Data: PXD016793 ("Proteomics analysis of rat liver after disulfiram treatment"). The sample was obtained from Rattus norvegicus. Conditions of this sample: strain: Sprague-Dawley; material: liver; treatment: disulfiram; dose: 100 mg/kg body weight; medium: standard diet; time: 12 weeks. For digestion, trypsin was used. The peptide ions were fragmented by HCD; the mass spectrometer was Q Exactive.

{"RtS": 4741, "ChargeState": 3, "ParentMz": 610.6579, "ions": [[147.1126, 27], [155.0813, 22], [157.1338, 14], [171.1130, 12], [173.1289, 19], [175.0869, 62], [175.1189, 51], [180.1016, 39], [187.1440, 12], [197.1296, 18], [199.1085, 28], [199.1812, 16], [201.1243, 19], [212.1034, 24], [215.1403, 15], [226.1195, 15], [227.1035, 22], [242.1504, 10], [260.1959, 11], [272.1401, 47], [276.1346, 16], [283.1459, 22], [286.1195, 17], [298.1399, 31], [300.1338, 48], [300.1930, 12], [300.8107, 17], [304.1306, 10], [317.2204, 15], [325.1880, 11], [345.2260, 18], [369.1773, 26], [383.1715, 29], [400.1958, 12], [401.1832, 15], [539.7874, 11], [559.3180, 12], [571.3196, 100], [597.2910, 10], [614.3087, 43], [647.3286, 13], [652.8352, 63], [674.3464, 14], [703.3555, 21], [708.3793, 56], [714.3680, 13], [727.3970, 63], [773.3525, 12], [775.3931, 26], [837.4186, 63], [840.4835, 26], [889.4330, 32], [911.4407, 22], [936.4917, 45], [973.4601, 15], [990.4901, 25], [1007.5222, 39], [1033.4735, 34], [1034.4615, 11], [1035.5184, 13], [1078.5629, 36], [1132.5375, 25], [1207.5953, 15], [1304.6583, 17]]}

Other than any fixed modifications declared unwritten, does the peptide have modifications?
Modifications to report: none.

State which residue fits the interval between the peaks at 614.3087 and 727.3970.
A residue mass of 113.0841, that of leucine or isoleucine (L/I), matches the observed gap of 113.0883.

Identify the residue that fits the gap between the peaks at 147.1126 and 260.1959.
For a gap of 113.0833, the match is leucine or isoleucine (L/I), with residue mass 113.0841.

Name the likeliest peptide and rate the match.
{"KGGEIEILTNTDNQGIK": 0.99}

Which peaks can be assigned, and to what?
727.3970 [b7] | 614.3087 [b6] | 889.4330 [y8] | 147.1126 [y1] | 840.4835 [b8] | 775.3931 [y7] | 990.4901 [y9] | 317.2204 [y3] | 226.1195 [b3-NH3] | 973.4601 [y9-NH3] | 674.3464 [y6] | 300.1930 [y3-NH3] | 559.3180 [y5] | 260.1959 [y2] | 597.2910 [b6-NH3]

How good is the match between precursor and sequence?
The deviation from the calculated m/z of 610.6583 is -0.6 ppm.

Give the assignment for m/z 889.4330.
The ion at m/z 889.4330 is y8, corresponding to the last 8 residues (NTDNQGIK), charge 1+.

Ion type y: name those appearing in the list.
y1, y2, y3, y5, y6, y7, y8 and y9.